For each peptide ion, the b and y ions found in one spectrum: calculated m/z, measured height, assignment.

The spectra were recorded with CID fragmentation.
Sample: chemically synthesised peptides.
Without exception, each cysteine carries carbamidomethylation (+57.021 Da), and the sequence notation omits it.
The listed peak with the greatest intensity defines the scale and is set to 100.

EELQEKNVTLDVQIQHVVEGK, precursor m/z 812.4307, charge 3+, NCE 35
• pic 1116.579 intensité 100 "b19++"
• pic 568.825 intensité 76 "y10++"
• pic 909.515 intensité 57 "y8"
• pic 668.373 intensité 55 "y6"
• pic 904.007 intensité 49 "y16++"
• pic 796.431 intensité 48 "y7"
• pic 968.529 intensité 47 "y17++"
• pic 1037.574 intensité 45 "y9"
• pic 1052.058 intensité 40 "b18++"
• pic 682.880 intensité 36 "y12++"
• pic 1002.523 intensité 33 "b17++"
• pic 782.938 intensité 32 "y14++"
• pic 952.989 intensité 32 "b16++"
• pic 1145.090 intensité 25 "b20++"
• pic 1299.643 intensité 24 "b11"
• pic 733.404 intensité 24 "y13++"
• pic 970.484 intensité 23 "b8"
• pic 432.245 intensité 23 "y4"
• pic 650.325 intensité 22 "b11++"
• pic 763.888 intensité 21 "b13++"
• pic 1251.669 intensité 20 "y11"
• pic 1136.642 intensité 20 "y10"
• pic 839.960 intensité 19 "y15++"
• pic 531.314 intensité 19 "y5"
• pic 626.338 intensité 16 "y11++"
• pic 629.278 intensité 13 "b5"
• pic 757.373 intensité 13 "b6"
• pic 455.261 intensité 12 "y8++"
• pic 1071.532 intensité 10 "b9"
• pic 333.177 intensité 10 "y3"
• pic 519.291 intensité 10 "y9++"
• pic 1032.558 intensité 10 "y18++"
• pic 1364.753 intensité 10 "y12"
• pic 1398.711 intensité 9 "b12"
• pic 1089.100 intensité 8 "y19++"
• pic 372.177 intensité 7 "b3"
• pic 1153.621 intensité 6 "y20++"
• pic 259.092 intensité 6 "b2"
• pic 871.416 intensité 6 "b7"
• pic 1184.616 intensité 5 "b10"
• pic 1465.801 intensité 5 "y13"
• pic 500.235 intensité 5 "b4"
• pic 536.269 intensité 4 "b9++"
• pic 1526.770 intensité 4 "b13"
• pic 820.430 intensité 3 "b14++"
• pic 884.460 intensité 3 "b15++"
• pic 485.746 intensité 3 "b8++"
• pic 592.812 intensité 3 "b10++"
• pic 1639.854 intensité 2 "b14"
• pic 1678.912 intensité 2 "y15"
• pic 379.190 intensité 2 "b6++"
• pic 266.160 intensité 1 "y5++"
• pic 1767.912 intensité 1 "b15"
• pic 334.690 intensité 1 "y6++"
• pic 436.211 intensité 1 "b7++"

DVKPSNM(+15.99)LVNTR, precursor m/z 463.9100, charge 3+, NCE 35
• pic 588.314 intensité 100 "y10++"
• pic 489.278 intensité 59 "y4"
• pic 394.684 intensité 48 "b7++"
• pic 451.226 intensité 45 "b8++"
• pic 390.210 intensité 37 "y3"
• pic 602.362 intensité 25 "y5"
• pic 524.266 intensité 13 "y9++"
• pic 215.103 intensité 11 "b2"
• pic 788.361 intensité 11 "b7"
• pic 375.202 intensité 10 "y6++"
• pic 641.325 intensité 7 "b6"
• pic 901.445 intensité 4 "b8"
• pic 343.198 intensité 4 "b3"
• pic 245.143 intensité 3 "y4++"
• pic 301.685 intensité 2 "y5++"
• pic 276.167 intensité 2 "y2"
• pic 432.224 intensité 2 "y7++"
• pic 557.782 intensité 1 "b10++"
• pic 608.306 intensité 1 "b11++"
• pic 321.166 intensité 1 "b6++"
• pic 440.250 intensité 1 "b4"
• pic 527.282 intensité 1 "b5"
• pic 749.397 intensité 1 "y6"
• pic 175.119 intensité 1 "y1"
• pic 195.608 intensité 1 "y3++"
• pic 637.848 intensité 1 "y11++"
• pic 1047.525 intensité 1 "y9"
• pic 950.472 intensité 1 "y8"
• pic 264.145 intensité 1 "b5++"
• pic 1000.513 intensité 1 "b9"

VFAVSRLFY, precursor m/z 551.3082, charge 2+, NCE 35
• pic 855.472 intensité 100 "y7"
• pic 920.535 intensité 68 "b8"
• pic 685.367 intensité 55 "y5"
• pic 773.467 intensité 48 "b7"
• pic 460.771 intensité 43 "b8++"
• pic 247.144 intensité 40 "b2"
• pic 784.435 intensité 32 "y6"
• pic 318.181 intensité 31 "b3"
• pic 329.150 intensité 29 "y2"
• pic 182.081 intensité 23 "y1"
• pic 417.250 intensité 16 "b4"
• pic 660.383 intensité 11 "b6"
• pic 598.335 intensité 9 "y4"
• pic 501.774 intensité 6 "y8++"
• pic 387.237 intensité 5 "b7++"
• pic 442.234 intensité 4 "y3"
• pic 1002.541 intensité 3 "y8"
• pic 504.282 intensité 3 "b5"
• pic 428.240 intensité 2 "y7++"
• pic 392.721 intensité 1 "y6++"
• pic 343.187 intensité 1 "y5++"

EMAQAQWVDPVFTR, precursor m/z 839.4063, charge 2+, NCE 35
• pic 619.356 intensité 100 "y5"
• pic 734.383 intensité 92 "y6"
• pic 1019.531 intensité 61 "y8"
• pic 944.429 intensité 36 "b8"
• pic 1147.589 intensité 29 "y9"
• pic 1059.456 intensité 29 "b9"
• pic 1218.627 intensité 19 "y10"
• pic 709.365 intensité 18 "y12++"
• pic 423.235 intensité 17 "y3"
• pic 659.282 intensité 15 "b6"
• pic 833.452 intensité 13 "y7"
• pic 1255.578 intensité 11 "b11"
• pic 531.223 intensité 9 "b5"
• pic 673.846 intensité 7 "y11++"
• pic 1402.646 intensité 5 "b12"
• pic 276.167 intensité 4 "y2"
• pic 460.186 intensité 4 "b4"
• pic 845.361 intensité 3 "b7"
• pic 1503.694 intensité 2 "b13"
• pic 332.127 intensité 2 "b3"
• pic 1346.685 intensité 2 "y11"
• pic 1417.722 intensité 1 "y12"
• pic 522.303 intensité 1 "y4"
• pic 261.090 intensité 1 "b2"
• pic 1156.509 intensité 1 "b10"
• pic 510.269 intensité 1 "y8++"
• pic 609.817 intensité 1 "y10++"
• pic 417.229 intensité 1 "y7++"

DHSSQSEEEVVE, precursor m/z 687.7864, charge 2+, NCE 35
• pic 614.260 intensité 100 "b11++"
• pic 564.726 intensité 69 "b10++"
• pic 1128.444 intensité 45 "b10"
• pic 1029.376 intensité 11 "b9"
• pic 247.129 intensité 11 "y2"
• pic 1227.512 intensité 8 "b11"
• pic 515.191 intensité 7 "b9++"
• pic 900.333 intensité 4 "b8"
• pic 771.290 intensité 4 "b7"
• pic 604.282 intensité 3 "y5"
• pic 475.240 intensité 2 "y4"
• pic 346.197 intensité 2 "y3"
• pic 820.357 intensité 2 "y7"
• pic 642.248 intensité 1 "b6"
• pic 733.325 intensité 1 "y6"
• pic 253.093 intensité 1 "b2"
• pic 340.125 intensité 1 "b3"
• pic 630.273 intensité 1 "y11++"
• pic 450.670 intensité 1 "b8++"
• pic 948.416 intensité 1 "y8"
• pic 427.157 intensité 1 "b4"
• pic 1122.480 intensité 1 "y10"
• pic 1035.448 intensité 1 "y9"
• pic 386.149 intensité 1 "b7++"
• pic 1259.539 intensité 1 "y11"

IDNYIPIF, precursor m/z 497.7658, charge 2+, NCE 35
• pic 619.309 intensité 100 "b5"
• pic 376.223 intensité 76 "y3"
• pic 829.445 intensité 28 "b7"
• pic 489.307 intensité 20 "y4"
• pic 166.086 intensité 6 "y1"
• pic 506.225 intensité 3 "b4"
• pic 716.361 intensité 2 "b6"
• pic 343.161 intensité 2 "b3"
• pic 279.170 intensité 1 "y2"
• pic 766.413 intensité 1 "y6"
• pic 229.118 intensité 1 "b2"
• pic 652.370 intensité 1 "y5"
• pic 881.440 intensité 1 "y7"

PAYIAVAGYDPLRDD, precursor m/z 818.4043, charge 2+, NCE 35
• pic 1021.458 intensité 100 "y9"
• pic 1021.499 intensité 100 "b10"
• pic 615.310 intensité 97 "y5"
• pic 615.350 intensité 97 "b6"
• pic 950.421 intensité 82 "y8"
• pic 686.387 intensité 50 "b7"
• pic 751.886 intensité 27 "b14++"
• pic 1120.527 intensité 27 "y10"
• pic 516.282 intensité 26 "b5"
• pic 730.337 intensité 26 "y6"
• pic 1191.564 intensité 25 "y11"
• pic 694.372 intensité 24 "b13++"
• pic 893.400 intensité 20 "y7"
• pic 906.472 intensité 17 "b9"
• pic 743.409 intensité 17 "b8"
• pic 332.160 intensité 11 "b3"
• pic 445.245 intensité 10 "b4"
• pic 1304.648 intensité 7 "y12"
• pic 405.173 intensité 5 "y3"
• pic 734.359 intensité 4 "y13++"
• pic 518.257 intensité 4 "y4"
• pic 1231.636 intensité 4 "b12"
• pic 1467.711 intensité 3 "y13"
• pic 447.204 intensité 2 "y7++"
• pic 249.072 intensité 1 "y2"
• pic 1387.737 intensité 1 "b13"
• pic 1118.552 intensité 1 "b11"
• pic 1538.749 intensité 1 "y14"
• pic 652.828 intensité 1 "y12++"
• pic 596.286 intensité 1 "y11++"
• pic 511.233 intensité 1 "y9++"